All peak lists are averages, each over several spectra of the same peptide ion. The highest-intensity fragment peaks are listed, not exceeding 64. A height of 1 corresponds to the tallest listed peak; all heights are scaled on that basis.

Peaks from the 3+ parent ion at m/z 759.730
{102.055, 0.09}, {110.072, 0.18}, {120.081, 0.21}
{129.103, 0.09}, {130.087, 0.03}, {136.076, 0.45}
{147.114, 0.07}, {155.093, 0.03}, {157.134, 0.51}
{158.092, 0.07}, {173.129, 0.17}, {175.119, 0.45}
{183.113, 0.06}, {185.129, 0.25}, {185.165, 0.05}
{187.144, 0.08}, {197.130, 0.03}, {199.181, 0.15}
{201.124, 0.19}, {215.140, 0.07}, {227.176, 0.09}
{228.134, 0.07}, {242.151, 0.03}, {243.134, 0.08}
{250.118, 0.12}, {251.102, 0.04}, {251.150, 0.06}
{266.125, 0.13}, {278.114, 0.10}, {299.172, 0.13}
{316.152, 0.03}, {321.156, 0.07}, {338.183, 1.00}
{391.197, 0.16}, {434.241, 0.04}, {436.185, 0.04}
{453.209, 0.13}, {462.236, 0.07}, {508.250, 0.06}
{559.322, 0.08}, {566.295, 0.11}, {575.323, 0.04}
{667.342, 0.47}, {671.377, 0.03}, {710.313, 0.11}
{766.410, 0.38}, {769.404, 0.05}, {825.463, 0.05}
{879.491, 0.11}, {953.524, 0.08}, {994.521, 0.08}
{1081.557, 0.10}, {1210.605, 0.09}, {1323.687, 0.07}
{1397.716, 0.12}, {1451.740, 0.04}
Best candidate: ALNYLIHQ[Deamidated]LESDIVTIDYR (confidence 85%); or ALN[Deamidated]YLIHQLESDIVTIDYR (confidence 10%)
These differ only in where the modification sits.
Chemical formula: C103H161N25O33; Explained intensity: 84%; Cleavages seen: 16 of 18; Taxon: Escherichia coli; Residues whose order the peaks leave open: A1-L2, I6-H7
Fragment matches (best match): 338.183 is y2; 157.134 is a2; 667.342 is y5; 136.076 is immonium Y; 175.119 is y1; 766.410 is y6; 185.129 is b2; 201.124 is internal VT; 110.072 is immonium H; 173.129 is internal VT-CO; 391.197 is internal LNY; 199.181 is internal LI-CO; 453.209 is y3; 299.172 is b3; 250.118 is internal NY-CO; 879.491 is y7; 566.295 is y4; 1081.557 is y9; 278.114 is internal NY; 227.176 is internal LI; 102.055 is immonium E; 1210.605 is y10; 994.521 is y8; 187.144 is internal TI-CO; 243.134 is internal Q[Deamidated]L; 158.092 is y1-NH3; 228.134 is internal LN; 462.236 is b4; 1323.687 is y11; 215.140 is internal TI; 321.156 is y2-NH3; 251.150 is internal IH; 183.113 is internal VT-H2O; 825.463 is b7; 575.323 is b5; 436.185 is y3-NH3; 434.241 is a4; 316.152 is internal SDI; 197.130 is internal TI-H2O; 671.377 is b6-NH3

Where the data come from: Sample origin: Escherichia coli. Fragmentation type: HCD.